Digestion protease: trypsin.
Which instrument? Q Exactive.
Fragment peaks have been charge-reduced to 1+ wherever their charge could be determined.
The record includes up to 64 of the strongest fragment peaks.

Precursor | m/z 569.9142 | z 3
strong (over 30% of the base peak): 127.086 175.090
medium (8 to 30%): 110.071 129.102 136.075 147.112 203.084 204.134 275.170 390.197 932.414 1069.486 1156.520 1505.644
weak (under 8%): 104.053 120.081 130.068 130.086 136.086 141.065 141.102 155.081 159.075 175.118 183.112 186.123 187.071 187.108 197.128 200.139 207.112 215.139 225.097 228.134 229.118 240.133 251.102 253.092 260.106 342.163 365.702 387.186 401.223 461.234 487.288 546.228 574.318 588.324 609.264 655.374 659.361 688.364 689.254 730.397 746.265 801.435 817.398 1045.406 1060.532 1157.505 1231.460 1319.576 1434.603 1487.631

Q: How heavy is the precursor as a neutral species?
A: With 1.00728 as the proton mass, (m/z − 1.00728) × 3 = 1706.721 Da.

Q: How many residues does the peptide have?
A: 16 residues long.

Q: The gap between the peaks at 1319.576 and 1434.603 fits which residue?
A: The peaks are 115.027 apart, matching aspartate (D) with residue mass 115.027.

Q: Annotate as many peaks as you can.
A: 147.112 [y1 +K]; 204.134 [y2 +G]; 275.170 [y3 +A]; 390.197 [y4 +D]; 461.234 [y5 +A]; 574.318 [y6 +L]; 688.364 [y7 +N]; 817.398 [y8 +E]; 1069.486 [y10 +HD]; 1156.520 [y11 +S]; 1319.576 [y12 +Y]; 1434.603 [y13 +D]; 1505.644 [y14 +A]; 203.084 [b2 +AM]; 129.102 [y1-18]; 130.086 [y1-17]; 186.123 [y2-18]; 187.108 [y2-17]; 1487.631 [y14-18]; 175.090 [a2]; 159.075 [internal AD-28]; 187.071 [internal AD]; 200.139 [internal NL-28]; 225.097 [internal SH]; 228.134 [internal NL]; 251.102 [internal YS]; 253.092 [internal HD]; 104.053 [immonium M]; 110.071 [immonium H]; 136.075 [immonium Y]

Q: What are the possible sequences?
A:
#1 AMADYSHDENLADAGK, probability 99%

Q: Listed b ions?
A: b2.

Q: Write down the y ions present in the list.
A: y1, y2, y3, y4, y5, y6, y7, y8, y10, y11, y12, y13 and y14.

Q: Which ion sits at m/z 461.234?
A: m/z 461.234 is identified as y5, representing the last 5 residues (ADAGK), charge 1+.